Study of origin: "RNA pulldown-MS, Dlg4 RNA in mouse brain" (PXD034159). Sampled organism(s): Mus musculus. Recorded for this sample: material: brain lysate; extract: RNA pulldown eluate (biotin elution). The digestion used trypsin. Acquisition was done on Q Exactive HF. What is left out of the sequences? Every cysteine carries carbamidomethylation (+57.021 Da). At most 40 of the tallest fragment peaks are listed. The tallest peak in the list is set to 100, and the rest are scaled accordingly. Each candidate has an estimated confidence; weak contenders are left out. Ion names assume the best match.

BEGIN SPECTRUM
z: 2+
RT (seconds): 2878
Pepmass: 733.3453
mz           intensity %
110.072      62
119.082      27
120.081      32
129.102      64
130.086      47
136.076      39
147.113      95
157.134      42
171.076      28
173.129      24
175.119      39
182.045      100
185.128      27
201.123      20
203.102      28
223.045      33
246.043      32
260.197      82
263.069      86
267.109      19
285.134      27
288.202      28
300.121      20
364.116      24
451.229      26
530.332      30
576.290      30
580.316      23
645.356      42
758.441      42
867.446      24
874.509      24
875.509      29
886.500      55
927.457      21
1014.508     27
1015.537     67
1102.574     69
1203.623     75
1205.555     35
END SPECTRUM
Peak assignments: [(263.069, "b(2)"), (1203.623, "y(10)"), (1102.574, "y(9)"), (1015.537, "y(8)"), (886.500, "y(7)"), (645.356, "y(5)"), (758.441, "y(6)"), (175.119, "y(1)"), (530.332, "y(4)"), (288.202, "y(2)"), (364.116, "b(3)"), (300.121, "b(3)-CH4SO")]
Hits:
- DM(ox)TSEQLDEILR - 99%
Monoisotopic mass: 1464.6766 Da
Matched intensity: 35%
Bonds covered: 9 of 11
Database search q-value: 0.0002
Protein match: Sodium/potassium-transporting ATPase subunit alpha-2 (Atp1a2, Q6PIE5)
Position in protein: 669-680
Order not fixed by the main ion series: D1-M2, E9-I10